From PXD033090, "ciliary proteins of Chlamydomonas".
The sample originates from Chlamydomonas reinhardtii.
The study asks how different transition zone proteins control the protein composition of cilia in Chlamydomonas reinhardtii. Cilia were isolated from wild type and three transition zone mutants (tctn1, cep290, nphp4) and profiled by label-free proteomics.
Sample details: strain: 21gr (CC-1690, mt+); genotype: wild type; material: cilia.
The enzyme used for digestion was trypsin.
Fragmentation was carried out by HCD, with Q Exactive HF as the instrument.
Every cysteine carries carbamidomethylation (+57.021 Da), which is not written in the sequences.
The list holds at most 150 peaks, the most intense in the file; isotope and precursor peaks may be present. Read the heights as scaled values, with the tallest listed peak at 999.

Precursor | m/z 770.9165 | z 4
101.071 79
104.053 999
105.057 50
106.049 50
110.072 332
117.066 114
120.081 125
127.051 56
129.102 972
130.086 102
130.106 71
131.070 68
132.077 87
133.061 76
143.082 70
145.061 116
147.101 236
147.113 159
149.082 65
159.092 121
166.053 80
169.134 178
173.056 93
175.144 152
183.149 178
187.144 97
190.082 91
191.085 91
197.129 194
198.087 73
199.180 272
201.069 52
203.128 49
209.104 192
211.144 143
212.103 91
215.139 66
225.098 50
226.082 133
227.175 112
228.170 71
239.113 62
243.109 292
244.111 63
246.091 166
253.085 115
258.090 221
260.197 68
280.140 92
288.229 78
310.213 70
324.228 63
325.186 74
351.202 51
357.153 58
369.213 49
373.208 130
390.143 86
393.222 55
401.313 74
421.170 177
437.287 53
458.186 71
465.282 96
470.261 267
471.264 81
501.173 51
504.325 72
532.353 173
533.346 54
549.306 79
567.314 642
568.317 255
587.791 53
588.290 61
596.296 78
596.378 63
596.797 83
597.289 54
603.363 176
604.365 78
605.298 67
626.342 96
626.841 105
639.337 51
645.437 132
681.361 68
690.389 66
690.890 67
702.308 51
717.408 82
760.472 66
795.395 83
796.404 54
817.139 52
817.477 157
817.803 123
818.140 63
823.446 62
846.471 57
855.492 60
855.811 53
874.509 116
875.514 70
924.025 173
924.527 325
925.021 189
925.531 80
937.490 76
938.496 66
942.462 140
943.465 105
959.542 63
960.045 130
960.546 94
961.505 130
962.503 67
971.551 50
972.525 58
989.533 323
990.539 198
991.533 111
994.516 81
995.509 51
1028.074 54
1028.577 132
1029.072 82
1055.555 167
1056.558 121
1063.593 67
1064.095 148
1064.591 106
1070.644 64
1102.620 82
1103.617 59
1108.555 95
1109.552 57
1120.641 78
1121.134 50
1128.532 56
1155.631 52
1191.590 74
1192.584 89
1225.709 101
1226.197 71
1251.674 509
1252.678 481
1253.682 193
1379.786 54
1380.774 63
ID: GSMNQNPLLAHAPLGTVKPVLFNNPPPEK
Match confidence: almost certain
Other possibilities: n/a
Modifications: none; Precursor error: +3.0 ppm; Protein match: Cilia- and flagella-associated protein 77 (CFAP77, A8IB22); Protein positions: 23-51; Order taken from the database: G1-S2, M3-N4, Q5-N6, P7-L9, P13-V17, P19-V20, P27-E28
Peak annotations:
m/z 104.053: immonium M
m/z 129.102: y(1)-18
m/z 567.314: y(5)
m/z 1251.674: y(11)
m/z 1252.678: y(11) iso1
m/z 110.072: immonium H
m/z 924.527: y(17)(2+) iso1
m/z 470.261: y(4)
m/z 568.317: y(5) iso1
m/z 258.090: b(3)-18
m/z 1253.682: y(11) iso2
m/z 925.021: y(17)(2+) iso2
m/z 603.363: int(PLLAHA)
m/z 924.025: y(17)(2+)
m/z 1055.555: y(9)
m/z 147.113: y(1)
m/z 1064.095: y(20)(2+) iso1
m/z 942.462: y(8)
m/z 1028.577: y(19)(2+) iso1
m/z 373.208: y(3)
m/z 960.045: y(18)(2+) iso1
m/z 120.081: immonium F
m/z 1056.558: y(9) iso1
m/z 145.061: b(2)
m/z 117.066: a(2)
m/z 1064.591: y(20)(2+) iso2
m/z 626.841: y(11)(2+) iso1
m/z 943.465: y(8) iso1
m/z 130.086: y(1)-17
m/z 626.342: y(11)(2+)
m/z 960.546: y(18)(2+) iso2
m/z 280.140: int(AHA)
m/z 390.143: b(4)
m/z 795.395: y(7)
m/z 1029.072: y(19)(2+) iso2
m/z 471.264: y(4) iso1
m/z 549.306: y(5)-18
m/z 101.071: immonium Q
m/z 604.365: int(PLLAHA) iso1
m/z 325.186: int(NPL)
m/z 130.106: y(1)-18 iso1
m/z 310.213: int(PVL)
m/z 681.361: y(6)
m/z 690.890: y(12)(2+) iso1
m/z 1063.593: y(20)(2+)
m/z 690.389: y(12)(2+)
m/z 324.228: int(PLL)
m/z 596.378: int(PLGTVK)
m/z 959.542: y(18)(2+)
m/z 357.153: int(NQN)
m/z 127.051: b(2)-18
m/z 393.222: int(LAHA)
m/z 1028.074: y(19)(2+)
m/z 796.404: y(7) iso1
m/z 817.139: y(23)(3+)
m/z 501.173: b(5)-17
m/z 105.057: immonium M iso1
m/z 369.213: int(PLGT)